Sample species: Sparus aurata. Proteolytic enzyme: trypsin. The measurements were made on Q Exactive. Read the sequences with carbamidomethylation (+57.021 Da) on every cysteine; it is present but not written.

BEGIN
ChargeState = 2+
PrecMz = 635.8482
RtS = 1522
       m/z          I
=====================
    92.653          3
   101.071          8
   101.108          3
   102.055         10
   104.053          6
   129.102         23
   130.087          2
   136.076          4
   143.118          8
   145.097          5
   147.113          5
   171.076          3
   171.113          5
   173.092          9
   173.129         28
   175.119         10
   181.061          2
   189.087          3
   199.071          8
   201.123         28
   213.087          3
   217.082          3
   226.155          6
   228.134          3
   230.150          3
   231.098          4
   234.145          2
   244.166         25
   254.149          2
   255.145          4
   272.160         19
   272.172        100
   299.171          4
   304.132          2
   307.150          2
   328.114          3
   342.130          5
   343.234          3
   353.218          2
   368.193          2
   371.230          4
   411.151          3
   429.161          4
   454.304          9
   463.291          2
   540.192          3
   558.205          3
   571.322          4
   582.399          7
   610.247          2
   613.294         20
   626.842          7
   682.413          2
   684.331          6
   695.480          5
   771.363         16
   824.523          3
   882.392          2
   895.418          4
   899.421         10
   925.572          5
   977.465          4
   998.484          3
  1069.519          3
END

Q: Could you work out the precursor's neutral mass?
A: 1269.682 Da, obtained as 2 × (m/z − 1.00728).

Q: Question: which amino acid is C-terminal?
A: Lysine [K].

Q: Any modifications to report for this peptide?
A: No, nothing to report.

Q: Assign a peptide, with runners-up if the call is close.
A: ESETELKPLPK
Match probability: 0.99
Other possibilities: none

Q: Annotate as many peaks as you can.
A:
ion	m/z
y(1)	147.113
y(2)	244.166
y(4)	454.304
y(5)	582.399
y(6)	695.480
y(7)	824.523
y(8)	925.572
y(8)(2+)	463.291
y(10)(2+)	571.322
b(2)	217.082
y(1)-H2O	129.102
y(1)-NH3	130.087
y(2)-H2O	226.155
b(2)-H2O	199.071
b(3)-H2O	328.114
b(4)-H2O	429.161
b(5)-H2O	558.205
a(1)	102.055
a(2)	189.087
precursor-H2O(2+)	626.842
Imm-K	101.108
Likely also present: TVAVQSAPEDPR, charge 2, m/z 635.32; its peaks: y(1) 175.119, b(2) 201.123, b(3) 272.160, y(2) 272.172, b(4) 371.230, y(5) 613.294, y(6) 684.331, y(7) 771.363, y(8) 899.421, b(10) 998.484